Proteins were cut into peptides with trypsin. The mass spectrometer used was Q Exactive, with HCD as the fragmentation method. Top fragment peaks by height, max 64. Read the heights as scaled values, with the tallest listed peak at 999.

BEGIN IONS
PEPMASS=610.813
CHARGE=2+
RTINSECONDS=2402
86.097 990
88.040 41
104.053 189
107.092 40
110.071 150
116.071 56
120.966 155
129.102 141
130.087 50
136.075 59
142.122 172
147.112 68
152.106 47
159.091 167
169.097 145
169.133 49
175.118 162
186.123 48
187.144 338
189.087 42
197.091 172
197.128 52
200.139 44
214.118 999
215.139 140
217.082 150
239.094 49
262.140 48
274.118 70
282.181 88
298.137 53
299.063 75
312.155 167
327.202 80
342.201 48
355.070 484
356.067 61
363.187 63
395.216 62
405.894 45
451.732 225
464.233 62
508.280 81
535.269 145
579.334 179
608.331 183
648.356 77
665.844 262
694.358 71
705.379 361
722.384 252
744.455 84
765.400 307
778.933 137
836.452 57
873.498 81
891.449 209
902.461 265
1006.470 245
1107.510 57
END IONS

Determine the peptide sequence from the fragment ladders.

The 2+ precursor at m/z 610.813 corresponds to a neutral mass of 1219.611 Da.

y series read C-terminus first; origin at water plus a proton (19.018):
y1 147.112: +128.094 = K
y2 262.140: +115.028 = D
y3 363.187: +101.047 = T
y4 464.233: +101.046 = T
y5 535.269: +71.036 = A
y6 648.356: +113.087 = L/I
y7 705.379: +57.023 = G
y8 891.449: +186.070 = W
y9 1006.470: +115.021 = D
y10 1107.510: +101.040 = T
Delta (MH+ - last y): 113.11 = L/I

Result: LTDWGLATTDK, 1219.608 Da (calculated). Note that the steps do not separate L from I.

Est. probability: 99%
Explained peaks:
147.112,y1
262.140,y2
363.187,y3
464.233,y4
535.269,y5
648.356,y6
705.379,y7
891.449,y8
1006.470,y9
1107.510,y10
215.139,b2
129.102,y1-H2O
130.087,y1-NH3
197.128,b2-H2O
312.155,b3-H2O
187.144,a2
86.097,immonium L/I
88.040,immonium D
159.091,immonium W